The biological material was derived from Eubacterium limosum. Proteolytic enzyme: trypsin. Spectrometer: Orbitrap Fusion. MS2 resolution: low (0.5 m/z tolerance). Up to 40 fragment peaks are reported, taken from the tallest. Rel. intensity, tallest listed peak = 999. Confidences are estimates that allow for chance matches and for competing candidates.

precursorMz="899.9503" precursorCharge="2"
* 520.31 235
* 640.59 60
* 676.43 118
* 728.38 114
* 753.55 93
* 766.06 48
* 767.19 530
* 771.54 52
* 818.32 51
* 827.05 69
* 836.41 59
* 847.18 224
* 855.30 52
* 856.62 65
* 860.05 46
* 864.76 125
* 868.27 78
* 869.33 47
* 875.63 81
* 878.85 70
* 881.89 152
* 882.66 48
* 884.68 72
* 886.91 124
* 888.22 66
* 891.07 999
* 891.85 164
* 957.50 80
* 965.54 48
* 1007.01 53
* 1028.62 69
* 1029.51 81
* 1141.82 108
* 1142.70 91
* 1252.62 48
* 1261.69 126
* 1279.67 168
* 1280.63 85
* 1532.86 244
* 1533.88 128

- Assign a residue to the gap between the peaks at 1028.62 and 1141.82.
  Subtraction gives 113.20, which matches the residue mass of leucine or isoleucine (L/I) (113.08).

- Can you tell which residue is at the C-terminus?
  Lysine, written K.

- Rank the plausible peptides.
  * EHPFFIATQAHPEFK, secure, 99%

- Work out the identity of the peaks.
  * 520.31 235 y4
* 640.59 60 ?
* 676.43 118 ?
* 728.38 114 y6
* 753.55 93 b13++ or b6-H2O
* 766.06 48 ?
* 767.19 530 y13++
* 771.54 52 b6
* 818.32 51 ?
* 827.05 69 ?
* 836.41 59 ?
* 847.18 224 ?
* 855.30 52 ?
* 856.62 65 y7
* 860.05 46 ?
* 864.76 125 ?
* 868.27 78 ?
* 869.33 47 ?
* 875.63 81 ?
* 878.85 70 ?
* 881.89 152 ?
* 882.66 48 ?
* 884.68 72 ?
* 886.91 124 ?
* 888.22 66 ?
* 891.07 999 prec-H2O++
* 891.85 164 ?
* 957.50 80 y8
* 965.54 48 ?
* 1007.01 53 ?
* 1028.62 69 y9
* 1029.51 81 ?
* 1141.82 108 y10
* 1142.70 91 ?
* 1252.62 48 ?
* 1261.69 126 b11-H2O
* 1279.67 168 b11
* 1280.63 85 b11 13C
* 1532.86 244 y13
* 1533.88 128 y13 13C

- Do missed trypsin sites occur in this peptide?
  None.

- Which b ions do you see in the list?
  b6 and b11.

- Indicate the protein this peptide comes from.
  CTP synthase (pyrG, A0AAC9QYV7), residues 500 to 514.